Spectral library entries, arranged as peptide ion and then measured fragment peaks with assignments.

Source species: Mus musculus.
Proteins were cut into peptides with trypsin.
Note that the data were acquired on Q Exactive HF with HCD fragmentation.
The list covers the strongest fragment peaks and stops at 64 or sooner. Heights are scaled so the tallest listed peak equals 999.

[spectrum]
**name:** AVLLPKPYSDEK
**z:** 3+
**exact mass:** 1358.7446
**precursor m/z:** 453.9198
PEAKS
120.08 (866)
129.10 (999) y1-H2O
130.09 (206) y1-NH3
136.08 (188) imm(Y)
141.10 (144)
143.12 (754) a2
145.10 (66)
147.11 (226) y1
158.09 (62)
169.10 (130)
169.13 (159)
171.11 (273) b2
173.13 (80)
175.12 (300)
183.15 (280)
187.14 (70)
197.13 (92)
199.18 (339)
211.14 (145)
215.14 (85)
217.08 (82)
217.13 (92)
226.15 (336)
245.13 (78)
248.16 (110)
251.15 (75)
253.09 (110)
255.14 (78)
258.14 (165) y2-H2O
269.16 (125)
272.17 (141)
276.16 (102) y2
281.14 (142)
330.16 (84)
340.12 (71)
374.20 (234)
393.19 (105)
407.18 (67)
436.23 (112)
440.26 (128)
463.18 (100) int PYSD
464.23 (214)
471.26 (147)
478.21 (76) y4
482.24 (64) y8^2+
482.31 (103)
498.27 (120)
501.74 (112)
537.31 (174)
558.28 (95)
561.28 (393)
565.27 (143)
581.31 (63)
583.35 (57)
600.27 (73)
663.34 (71)
688.33 (64) int PKPYSD
690.40 (117)
702.33 (189)
738.33 (651) y6
830.39 (79)
901.42 (72)
963.48 (181) y8
1002.47 (67)
Probability correct: 99%

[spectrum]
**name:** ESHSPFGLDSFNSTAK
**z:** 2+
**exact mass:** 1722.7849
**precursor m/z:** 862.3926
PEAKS
120.08 (303) imm(F)
120.16 (78)
129.10 (427) y1-H2O
130.09 (92) y1-NH3
136.08 (305)
138.07 (89)
147.11 (321) y1
175.12 (136)
195.09 (172)
201.12 (88) y2-NH3
216.10 (119)
218.15 (95) y2
221.91 (477)
225.10 (560) int SH
225.12 (90)
225.67 (76)
226.52 (78)
239.11 (399)
242.88 (77)
279.13 (145)
304.97 (280)
326.15 (117) a3
336.13 (589) b3-H2O
340.12 (95)
354.14 (571) b3
396.15 (98)
405.15 (108)
413.18 (134) a4
423.16 (477) b4-H2O
441.17 (443) b4
520.27 (90) y5
736.18 (82)
754.36 (103) y7
869.39 (125) y8
928.44 (94)
1039.49 (146) y10
1186.56 (85) y11
1283.61 (999) y12
1307.61 (90)
1370.66 (133) y13
1423.65 (82)
1469.90 (84)
Probability correct: 99%

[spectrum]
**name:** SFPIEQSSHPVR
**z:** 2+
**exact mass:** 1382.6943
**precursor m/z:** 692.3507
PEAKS
120.08 (270) imm(F)
129.07 (32)
129.10 (458)
130.09 (118)
136.07 (31)
147.11 (130)
158.09 (45) y1-NH3
162.09 (52)
169.13 (36)
175.12 (458) y1
183.15 (999) int PI-CO
185.09 (30)
186.09 (105)
207.11 (844) a2
211.14 (391) int PI
211.16 (44)
213.16 (46)
216.13 (31)
217.14 (51)
221.13 (134)
222.18 (139)
226.12 (59)
235.11 (155) b2
240.13 (39)
244.17 (29)
249.12 (37)
258.15 (40)
260.19 (43)
272.17 (33)
279.13 (194)
299.13 (118)
304.98 (55)
306.16 (31)
332.16 (63) b3
340.19 (244) int PIE
341.22 (34)
351.20 (109)
354.14 (45)
370.17 (128)
371.24 (394) y3
376.20 (30)
461.23 (39) y8-H2O^2+
470.23 (34) y8^2+
508.29 (112) y4
526.78 (52) y9^2+
555.28 (40) int PIEQS
557.28 (35)
575.30 (533) y10^2+
595.33 (148) y5
619.35 (108)
674.34 (147)
682.36 (333) y6
683.35 (42) precursor-H2O^2+
779.37 (40)
784.41 (37)
793.40 (41) y7-NH3
810.42 (387) y7
897.48 (50)
921.45 (30) y8-H2O
922.44 (46) y8-NH3
939.46 (832) y8
998.47 (53)
1052.54 (219) y9
1149.60 (519) y10
Probability correct: 99%